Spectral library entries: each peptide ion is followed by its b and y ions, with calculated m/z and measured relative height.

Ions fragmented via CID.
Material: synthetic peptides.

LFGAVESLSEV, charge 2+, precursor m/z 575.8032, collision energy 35
m/z: 247.129 Int.: 10 "y2"
m/z: 261.160 Int.: 26 "b2"
m/z: 318.181 Int.: 8 "b3"
m/z: 334.161 Int.: 37 "y3"
m/z: 389.218 Int.: 15 "b4"
m/z: 447.245 Int.: 15 "y4"
m/z: 488.287 Int.: 88 "b5"
m/z: 534.277 Int.: 79 "y5"
m/z: 617.329 Int.: 100 "b6"
m/z: 663.320 Int.: 71 "y6"
m/z: 704.361 Int.: 13 "b7"
m/z: 762.388 Int.: 21 "y7"
m/z: 817.445 Int.: 98 "b8"
m/z: 833.425 Int.: 2 "y8"
m/z: 890.447 Int.: 4 "y9"
m/z: 904.477 Int.: 27 "b9"
m/z: 1033.520 Int.: 93 "b10"

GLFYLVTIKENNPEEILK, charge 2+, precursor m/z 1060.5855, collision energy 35
m/z: 318.181 Int.: 2 "b3"
m/z: 373.281 Int.: 3 "y3"
m/z: 481.245 Int.: 7 "b4"
m/z: 502.324 Int.: 5 "y4"
m/z: 518.315 Int.: 1 "b9(2+)"
m/z: 582.837 Int.: 5 "b10(2+)"
m/z: 594.329 Int.: 16 "b5"
m/z: 631.366 Int.: 2 "y5"
m/z: 639.858 Int.: 1 "b11(2+)"
m/z: 693.397 Int.: 14 "b6"
m/z: 696.880 Int.: 3 "b12(2+)"
m/z: 714.391 Int.: 4 "y12(2+)"
m/z: 728.419 Int.: 21 "y6"
m/z: 745.406 Int.: 1 "b13(2+)"
m/z: 763.925 Int.: 4 "y13(2+)"
m/z: 794.445 Int.: 11 "b7"
m/z: 809.927 Int.: 3 "b14(2+)"
m/z: 820.467 Int.: 5 "y14(2+)"
m/z: 842.462 Int.: 12 "y7"
m/z: 874.449 Int.: 8 "b15(2+)"
m/z: 901.999 Int.: 9 "y15(2+)"
m/z: 907.529 Int.: 8 "b8"
m/z: 930.991 Int.: 4 "b16(2+)"
m/z: 956.505 Int.: 23 "y8"
m/z: 975.533 Int.: 9 "y16(2+)"
m/z: 987.533 Int.: 5 "b17(2+)"
m/z: 1032.075 Int.: 2 "y17(2+)"
m/z: 1035.624 Int.: 2 "b9"
m/z: 1085.547 Int.: 47 "y9"
m/z: 1164.666 Int.: 14 "b10"
m/z: 1213.642 Int.: 100 "y10"
m/z: 1278.709 Int.: 8 "b11"
m/z: 1326.726 Int.: 32 "y11"
m/z: 1392.752 Int.: 25 "b12"
m/z: 1427.774 Int.: 70 "y12"
m/z: 1526.842 Int.: 28 "y13"
m/z: 1618.848 Int.: 6 "b14"
m/z: 1639.927 Int.: 8 "y14"
m/z: 1747.890 Int.: 6 "b15"
m/z: 1802.990 Int.: 2 "y15"
m/z: 1860.974 Int.: 8 "b16"
m/z: 1974.058 Int.: 4 "b17"

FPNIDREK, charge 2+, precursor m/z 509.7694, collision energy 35
m/z: 245.128 Int.: 8 "b2"
m/z: 276.155 Int.: 1 "y2"
m/z: 330.687 Int.: 1 "y5(2+)"
m/z: 359.171 Int.: 4 "b3"
m/z: 372.195 Int.: 6 "b6(2+)"
m/z: 387.709 Int.: 22 "y6(2+)"
m/z: 432.257 Int.: 21 "y3"
m/z: 436.717 Int.: 100 "b7(2+)"
m/z: 472.255 Int.: 5 "b4"
m/z: 547.283 Int.: 15 "y4"
m/z: 587.282 Int.: 14 "b5"
m/z: 660.367 Int.: 12 "y5"
m/z: 743.383 Int.: 3 "b6"
m/z: 774.410 Int.: 24 "y6"
m/z: 871.463 Int.: 4 "y7"
m/z: 872.426 Int.: 7 "b7"